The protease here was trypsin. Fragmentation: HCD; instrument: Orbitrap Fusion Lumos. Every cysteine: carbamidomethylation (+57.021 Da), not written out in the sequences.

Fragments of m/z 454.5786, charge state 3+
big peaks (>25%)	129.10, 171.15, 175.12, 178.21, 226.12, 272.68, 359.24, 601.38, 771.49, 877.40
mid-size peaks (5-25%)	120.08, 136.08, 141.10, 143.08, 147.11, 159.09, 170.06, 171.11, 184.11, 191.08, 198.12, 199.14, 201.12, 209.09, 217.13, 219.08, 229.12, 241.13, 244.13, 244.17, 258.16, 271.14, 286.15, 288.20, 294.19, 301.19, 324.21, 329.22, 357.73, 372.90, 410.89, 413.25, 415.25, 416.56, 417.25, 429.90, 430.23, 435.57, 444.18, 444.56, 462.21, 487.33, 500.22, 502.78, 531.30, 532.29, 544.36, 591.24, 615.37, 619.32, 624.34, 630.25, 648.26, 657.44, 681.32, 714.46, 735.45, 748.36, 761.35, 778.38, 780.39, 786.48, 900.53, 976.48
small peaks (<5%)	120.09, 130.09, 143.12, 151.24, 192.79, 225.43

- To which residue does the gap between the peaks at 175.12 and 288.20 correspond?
  The separation is 113.08, consistent with leucine or isoleucine (L/I) at residue mass 113.08.

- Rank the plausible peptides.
  DKSMEGLK(gg)ALR 99%

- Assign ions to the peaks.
  - 359.24: y3
- 601.38: y4
- 175.12: y1
- 771.49: y6
- 226.12: b2-H2O
- 288.20: y2
- 648.26: b6
- 714.46: y5
- 900.53: y7
- 301.19: y4++
- 357.73: y5++
- 244.13: b2
- 630.25: b6-H2O
- 462.21: b4
- 444.18: b4-H2O
- 761.35: b7
- 413.25: internal GLK(gg)
- 591.24: b5